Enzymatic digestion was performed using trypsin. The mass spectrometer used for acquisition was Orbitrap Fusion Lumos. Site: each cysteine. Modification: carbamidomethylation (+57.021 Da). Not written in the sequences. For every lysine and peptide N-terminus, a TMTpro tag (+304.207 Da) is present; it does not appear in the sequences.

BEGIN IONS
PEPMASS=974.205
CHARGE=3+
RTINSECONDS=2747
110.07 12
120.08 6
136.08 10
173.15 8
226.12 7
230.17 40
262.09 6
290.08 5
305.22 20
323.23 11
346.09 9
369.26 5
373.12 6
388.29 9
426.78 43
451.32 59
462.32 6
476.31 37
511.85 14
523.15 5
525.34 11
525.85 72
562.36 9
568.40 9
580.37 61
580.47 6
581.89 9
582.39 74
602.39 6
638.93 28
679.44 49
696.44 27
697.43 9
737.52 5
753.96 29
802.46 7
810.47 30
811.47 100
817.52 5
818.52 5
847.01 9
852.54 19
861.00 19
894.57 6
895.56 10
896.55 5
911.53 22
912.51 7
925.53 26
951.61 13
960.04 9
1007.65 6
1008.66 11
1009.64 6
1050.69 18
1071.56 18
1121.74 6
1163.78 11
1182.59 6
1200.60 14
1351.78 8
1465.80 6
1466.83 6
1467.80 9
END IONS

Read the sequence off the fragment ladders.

Since the precursor at m/z 974.205 has charge 3+, its neutral mass is 2919.593 Da.

y series from the C-terminal end, starting value H2O + H+ (19.018):
y1 451.32: +432.30 = K(+304.21)
y2 580.37: +129.05 = E
y3 679.44: +99.07 = V
y4 810.47: +131.03 = M
y5 911.53: +101.06 = T
y6 1071.56: +160.03 = C(+57.02)
y7 1200.60: +129.04 = E
Spacing between the final y ion and MH+: 1720.00 = a gap, not read here

b ions: N-terminus first, starting mass one proton (1.007):
b1 737.52: +736.51 = K(+304.21) with the terminal +304.21
b2 852.54: +115.02 = D
b3 951.61: +99.07 = V
b4 1050.69: +99.08 = V
b5 1163.78: +113.09 = L/I

Between the cleavages of b 1163.78 and y 1200.60, by the precursor mass: 557.23 = a gap, not read here

What the steps support is KDVVL<gap 557.23>ECTMVEK; they leave the rest open. Each L may be isoleucine.

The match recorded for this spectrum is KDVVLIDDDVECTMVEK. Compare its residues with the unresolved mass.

557.23 = IDDDV (calculated 557.233)
The peptide's calculated mass is 2919.575 Da.

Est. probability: 99%
Interpreted peaks: 451.32 y1 | 580.37 y2 | 679.44 y3 | 810.47 y4 | 911.53 y5 | 1071.56 y6 | 1200.60 y7 | 737.52 b1 | 369.26 b1 2+ | 852.54 b2 | 426.78 b2 2+ | 951.61 b3 | 476.31 b3 2+ | 1050.69 b4 | 525.85 b4 2+ | 1163.78 b5 | 582.39 b5 2+ | 638.93 b6 2+ | 696.44 b7 2+ | 753.96 b8 2+ | 811.47 b9 2+ | 861.00 b10 2+ | 925.53 b11 2+ | 562.36 y2-H2O | 1182.59 y7-H2O | 802.46 b9-H2O 2+ | 262.09 int CT | 290.08 int EC | 346.09 int DDD | 305.22 tag ion